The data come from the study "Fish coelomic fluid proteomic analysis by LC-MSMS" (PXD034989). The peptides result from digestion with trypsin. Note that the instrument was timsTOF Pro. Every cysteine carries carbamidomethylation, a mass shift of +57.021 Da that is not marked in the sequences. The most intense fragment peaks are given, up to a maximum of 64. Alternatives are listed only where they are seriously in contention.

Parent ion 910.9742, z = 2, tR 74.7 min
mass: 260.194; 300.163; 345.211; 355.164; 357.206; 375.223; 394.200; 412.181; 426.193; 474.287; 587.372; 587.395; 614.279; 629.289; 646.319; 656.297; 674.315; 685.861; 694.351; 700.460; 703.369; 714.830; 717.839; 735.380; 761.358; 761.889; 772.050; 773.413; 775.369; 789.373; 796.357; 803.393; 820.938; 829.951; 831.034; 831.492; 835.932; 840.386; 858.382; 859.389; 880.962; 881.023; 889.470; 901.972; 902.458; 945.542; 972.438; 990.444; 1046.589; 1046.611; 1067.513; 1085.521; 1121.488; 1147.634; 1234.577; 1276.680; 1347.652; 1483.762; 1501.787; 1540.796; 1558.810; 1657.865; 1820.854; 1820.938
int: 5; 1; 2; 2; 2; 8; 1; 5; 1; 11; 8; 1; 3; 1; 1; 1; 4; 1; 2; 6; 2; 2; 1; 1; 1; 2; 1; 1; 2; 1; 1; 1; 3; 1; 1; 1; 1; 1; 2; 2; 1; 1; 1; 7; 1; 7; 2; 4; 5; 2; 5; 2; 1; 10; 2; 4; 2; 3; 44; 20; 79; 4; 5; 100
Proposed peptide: YVGPQETTNMLIVDIK - almost certain, 99%
Elemental formula: C81H133N19O26S | Theoretical neutral mass: 1819.9390 Da | Precursor error: -2.8 ppm | Explained intensity: 88% | Cleavages seen: 13 of 15 | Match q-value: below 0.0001 | Protein match: Alpha-2-macroglobulin-like (LOC113115113, A0A6P6QXH9)
Labelled peaks: 260.194 y2, 357.206 y3-H2O, 375.223 y3, 412.181 int. GPQE, 474.287 y4, 587.372 y5, 646.319 a6, 656.297 b6-H2O, 674.315 b6, 694.351 y12-NH3^2, 700.460 y6, 775.369 b7, 820.938 y15-NH3^2, 831.492 y7, 858.382 b8-H2O, 859.389 b8-NH3, 901.972 precursor-H2O^2, 902.458 precursor-NH3^2, 945.542 y8, 972.438 b9-H2O, 990.444 b9, 1046.589 y9, 1121.488 b10, 1147.634 y10, 1234.577 b11, 1276.680 y11, 1347.652 b12, 1483.762 y13-H2O, 1501.787 y13, 1540.796 y14-H2O, 1558.810 y14, 1657.865 y15, 1820.938 precursor